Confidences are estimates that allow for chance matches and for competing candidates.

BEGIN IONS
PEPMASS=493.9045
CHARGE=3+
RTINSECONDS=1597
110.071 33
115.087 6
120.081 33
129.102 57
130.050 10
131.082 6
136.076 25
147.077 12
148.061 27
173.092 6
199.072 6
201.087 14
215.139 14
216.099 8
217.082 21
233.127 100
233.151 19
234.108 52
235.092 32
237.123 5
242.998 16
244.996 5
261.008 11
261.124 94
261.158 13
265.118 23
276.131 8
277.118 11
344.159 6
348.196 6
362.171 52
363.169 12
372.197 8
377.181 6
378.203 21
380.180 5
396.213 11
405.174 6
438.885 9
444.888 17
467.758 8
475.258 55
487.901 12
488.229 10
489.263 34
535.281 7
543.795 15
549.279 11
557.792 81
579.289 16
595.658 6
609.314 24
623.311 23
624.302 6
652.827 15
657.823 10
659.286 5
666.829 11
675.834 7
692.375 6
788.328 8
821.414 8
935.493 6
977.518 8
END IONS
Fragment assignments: y1 +E 148.061, y2 +S 235.092, y5 +RHM 659.286, y6 +E 788.328, b5 579.289, b6 +L 692.375, b7 +E 821.414, b8 +R 977.518, b8(2+) 489.263, b9(2+) +H 557.792, b10(2+) +M 623.311, b11(2+) +S 666.829, y1-H2O 130.050, y2-H2O 217.082, b9-NH3(2+) 549.279, b11-H2O(2+) 657.823, a2 131.082, p-H2O(3+) 487.901, p-NH3(3+) 488.229, internal-TYL 378.203, H immonium 110.071, Y immonium 136.076
Top hit: SARTYLERHMSE (prob. 99%)
Modified residues: none; Molecular formula: C61H98N20O21S; Calculated mass: 1478.6936 Da; Mass error: -1.3 ppm; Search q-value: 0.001; Protein: Proteasome subunit alpha type-1 (PSMA1, P25786); Position in protein: 167-178; Species: Homo sapiens; Observed mass: 1478.692 Da

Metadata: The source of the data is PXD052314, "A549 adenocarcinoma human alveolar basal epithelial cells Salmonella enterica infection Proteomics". The study covers Escherichia coli and Homo sapiens. Sample conditions: strain: A549; material: cells. The peptides under study were measured in the absence of a protease digestion step. These are HCD spectra acquired on Orbitrap Exploris 480.